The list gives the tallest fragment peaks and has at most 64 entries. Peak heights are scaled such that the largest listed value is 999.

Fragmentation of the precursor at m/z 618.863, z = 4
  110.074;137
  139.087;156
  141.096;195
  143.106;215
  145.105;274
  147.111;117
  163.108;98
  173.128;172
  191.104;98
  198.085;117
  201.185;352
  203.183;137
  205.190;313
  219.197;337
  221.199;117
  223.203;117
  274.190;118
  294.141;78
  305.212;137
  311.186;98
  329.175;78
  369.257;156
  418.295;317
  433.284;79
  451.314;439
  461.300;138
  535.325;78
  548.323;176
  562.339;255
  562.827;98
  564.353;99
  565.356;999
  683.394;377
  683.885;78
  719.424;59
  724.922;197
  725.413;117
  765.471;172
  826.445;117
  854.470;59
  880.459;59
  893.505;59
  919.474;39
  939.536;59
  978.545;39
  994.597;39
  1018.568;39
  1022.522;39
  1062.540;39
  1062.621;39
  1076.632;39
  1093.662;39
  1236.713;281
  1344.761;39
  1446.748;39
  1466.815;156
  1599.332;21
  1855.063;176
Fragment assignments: 565.356 y2, 451.314 y1, 683.394 b6^2, 1236.713 y8, 724.922 b7-18^2, 548.323 y2-17, 765.471 y4, 369.257 b1^2, 1466.815 b7, 305.212 cleaved tag, 725.413 b7-17^2, 433.284 b2^2, 854.470 b9^2, 994.597 b3
What it could be:
  (+304.21)-K(+304.21)QEELETLQSINK(+304.21) [very high]
Explained intensity: 39%; Bond coverage: 9 of 12; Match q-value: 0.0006; Organism: Homo sapiens; Residues the ladder does not order: E4-L5, L8-Q9, S10-I11

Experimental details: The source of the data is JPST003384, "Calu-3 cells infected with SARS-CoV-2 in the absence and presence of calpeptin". Organism(s): Homo sapiens. The sample: strain: Calu-3; material: cells. The protein sample was treated with trypsin for digestion. Acquisition instrument: TripleTOF 5600.